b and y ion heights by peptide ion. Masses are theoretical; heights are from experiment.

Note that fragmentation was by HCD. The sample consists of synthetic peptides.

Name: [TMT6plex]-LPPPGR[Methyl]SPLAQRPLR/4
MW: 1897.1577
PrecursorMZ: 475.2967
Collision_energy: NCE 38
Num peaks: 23
175.12 11 y1
271.18 1 y4 2+
288.20 1 y2
343.25 62 b1
385.26 13 y3
427.27 1 y7 2+
431.28 2 b6 2+
440.31 5 b2
454.61 1 y12 3+
474.80 9 b7 2+
475.80 100 y8 2+
486.96 9 y13 3+
505.31 3 b12 3+
519.31 58 y9 2+
575.36 2 b14 3+
579.86 7 b9 2+
615.38 6 b10 2+
679.41 2 b11 2+
681.41 4 y12 2+
691.43 2 b5
729.94 7 y13 2+
757.46 2 b12 2+
778.46 6 y14 2+

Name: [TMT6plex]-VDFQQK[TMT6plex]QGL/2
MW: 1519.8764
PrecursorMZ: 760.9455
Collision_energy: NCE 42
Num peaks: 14
132.10 2 y1
329.24 33 b1
444.27 100 b2
591.33 22 b3
602.86 11 b6 2+
666.89 8 b7 2+
674.44 22 y4
695.40 4 b8 2+
719.39 30 b4
802.50 12 y5
847.45 24 b5
930.56 5 y6
1077.63 10 y7
1192.65 10 y8

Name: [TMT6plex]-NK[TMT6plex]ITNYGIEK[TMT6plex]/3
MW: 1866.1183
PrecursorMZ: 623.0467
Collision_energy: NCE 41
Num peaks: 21
344.21 34 b1
351.24 53 b2 2+
376.28 100 y1
407.78 26 b3 2+
458.31 29 b4 2+
505.32 66 y2
515.33 67 b5 2+
596.86 21 b6 2+
618.40 19 y3
625.37 48 b7 2+
675.42 52 y4
681.91 10 b8 2+
746.43 6 b9 2+
814.56 7 b3
838.49 27 y5
952.53 20 y6
1029.65 16 b5
1053.58 20 y7
1166.66 5 y8
1192.71 5 b6
1249.73 10 b7

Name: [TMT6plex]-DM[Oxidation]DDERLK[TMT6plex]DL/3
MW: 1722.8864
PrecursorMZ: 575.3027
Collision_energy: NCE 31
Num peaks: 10
345.20 3 b1
437.29 6 y5 2+
501.81 100 y6 2+
559.32 13 y7 2+
604.39 2 y3
607.26 4 b3
616.84 1 y8 2+
690.36 2 y9 2+
717.47 2 y4
722.29 20 b4